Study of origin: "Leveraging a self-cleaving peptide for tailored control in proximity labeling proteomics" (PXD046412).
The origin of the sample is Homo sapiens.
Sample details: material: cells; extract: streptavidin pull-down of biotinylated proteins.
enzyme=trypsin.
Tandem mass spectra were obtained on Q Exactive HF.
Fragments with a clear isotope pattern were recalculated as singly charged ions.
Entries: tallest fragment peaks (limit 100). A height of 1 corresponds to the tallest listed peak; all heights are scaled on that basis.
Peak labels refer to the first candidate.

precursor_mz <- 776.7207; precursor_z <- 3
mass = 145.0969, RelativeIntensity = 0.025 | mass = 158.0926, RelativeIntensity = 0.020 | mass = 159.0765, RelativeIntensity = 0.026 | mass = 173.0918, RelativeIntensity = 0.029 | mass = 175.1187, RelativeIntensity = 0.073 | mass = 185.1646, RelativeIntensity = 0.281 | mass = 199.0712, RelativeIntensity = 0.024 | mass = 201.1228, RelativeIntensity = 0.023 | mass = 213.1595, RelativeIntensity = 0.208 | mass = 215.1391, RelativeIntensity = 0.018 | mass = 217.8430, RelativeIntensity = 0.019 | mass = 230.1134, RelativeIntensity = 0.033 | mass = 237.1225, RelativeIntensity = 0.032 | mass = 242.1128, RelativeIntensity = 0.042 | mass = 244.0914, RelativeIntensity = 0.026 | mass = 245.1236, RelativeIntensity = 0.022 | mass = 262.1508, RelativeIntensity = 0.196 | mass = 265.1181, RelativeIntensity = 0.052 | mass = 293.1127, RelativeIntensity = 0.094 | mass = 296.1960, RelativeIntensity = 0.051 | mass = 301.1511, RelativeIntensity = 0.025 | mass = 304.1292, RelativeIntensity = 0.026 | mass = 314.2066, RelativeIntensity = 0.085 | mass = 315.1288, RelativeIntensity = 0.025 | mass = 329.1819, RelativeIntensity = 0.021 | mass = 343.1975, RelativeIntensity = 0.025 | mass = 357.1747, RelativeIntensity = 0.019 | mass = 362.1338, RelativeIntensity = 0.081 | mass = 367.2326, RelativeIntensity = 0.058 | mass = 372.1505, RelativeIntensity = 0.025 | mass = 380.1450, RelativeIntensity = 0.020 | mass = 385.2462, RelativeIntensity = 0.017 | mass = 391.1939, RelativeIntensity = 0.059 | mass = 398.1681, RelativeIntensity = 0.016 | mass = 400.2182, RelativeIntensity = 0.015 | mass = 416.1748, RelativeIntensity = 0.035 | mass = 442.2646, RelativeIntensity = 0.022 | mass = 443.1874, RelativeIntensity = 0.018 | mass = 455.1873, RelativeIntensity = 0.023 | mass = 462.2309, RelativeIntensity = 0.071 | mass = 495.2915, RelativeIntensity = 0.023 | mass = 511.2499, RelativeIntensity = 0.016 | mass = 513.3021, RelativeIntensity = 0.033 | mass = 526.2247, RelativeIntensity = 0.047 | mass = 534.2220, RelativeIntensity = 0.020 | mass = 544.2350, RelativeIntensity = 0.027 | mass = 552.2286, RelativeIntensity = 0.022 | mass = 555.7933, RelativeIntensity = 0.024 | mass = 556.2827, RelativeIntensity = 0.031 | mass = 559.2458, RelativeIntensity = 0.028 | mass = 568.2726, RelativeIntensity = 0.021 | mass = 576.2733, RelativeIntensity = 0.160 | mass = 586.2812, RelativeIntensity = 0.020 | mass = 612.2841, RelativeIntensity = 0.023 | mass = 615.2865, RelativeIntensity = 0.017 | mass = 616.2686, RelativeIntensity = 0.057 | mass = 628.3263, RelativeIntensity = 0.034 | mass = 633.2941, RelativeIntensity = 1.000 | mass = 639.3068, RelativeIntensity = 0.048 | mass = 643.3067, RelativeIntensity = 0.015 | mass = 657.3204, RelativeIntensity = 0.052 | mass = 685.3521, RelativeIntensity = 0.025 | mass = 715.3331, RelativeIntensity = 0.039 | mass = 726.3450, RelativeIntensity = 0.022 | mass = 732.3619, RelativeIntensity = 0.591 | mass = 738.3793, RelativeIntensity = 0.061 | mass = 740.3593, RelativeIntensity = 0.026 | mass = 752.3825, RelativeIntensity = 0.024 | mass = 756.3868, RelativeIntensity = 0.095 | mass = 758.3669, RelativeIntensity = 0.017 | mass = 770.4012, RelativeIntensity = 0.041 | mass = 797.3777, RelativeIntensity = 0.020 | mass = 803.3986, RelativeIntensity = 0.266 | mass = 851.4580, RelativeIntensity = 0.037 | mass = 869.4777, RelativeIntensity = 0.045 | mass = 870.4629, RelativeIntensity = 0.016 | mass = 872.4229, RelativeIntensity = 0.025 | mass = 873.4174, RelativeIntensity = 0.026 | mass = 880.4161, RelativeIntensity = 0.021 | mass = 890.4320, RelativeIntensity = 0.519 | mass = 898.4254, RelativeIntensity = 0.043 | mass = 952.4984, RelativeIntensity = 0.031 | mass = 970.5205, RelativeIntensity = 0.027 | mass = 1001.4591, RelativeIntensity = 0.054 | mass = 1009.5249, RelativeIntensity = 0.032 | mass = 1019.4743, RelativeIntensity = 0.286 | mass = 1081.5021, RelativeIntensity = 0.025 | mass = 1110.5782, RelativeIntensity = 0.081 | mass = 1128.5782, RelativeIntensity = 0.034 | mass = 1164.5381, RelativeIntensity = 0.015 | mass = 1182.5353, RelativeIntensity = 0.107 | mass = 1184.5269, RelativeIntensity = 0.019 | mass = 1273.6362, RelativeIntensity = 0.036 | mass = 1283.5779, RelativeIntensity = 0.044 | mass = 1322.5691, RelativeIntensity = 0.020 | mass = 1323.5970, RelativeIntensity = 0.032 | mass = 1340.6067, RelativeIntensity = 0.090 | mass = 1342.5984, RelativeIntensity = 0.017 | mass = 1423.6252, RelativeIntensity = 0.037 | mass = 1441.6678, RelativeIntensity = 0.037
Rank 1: not identified
Precursor neutral mass: 2327.140 Da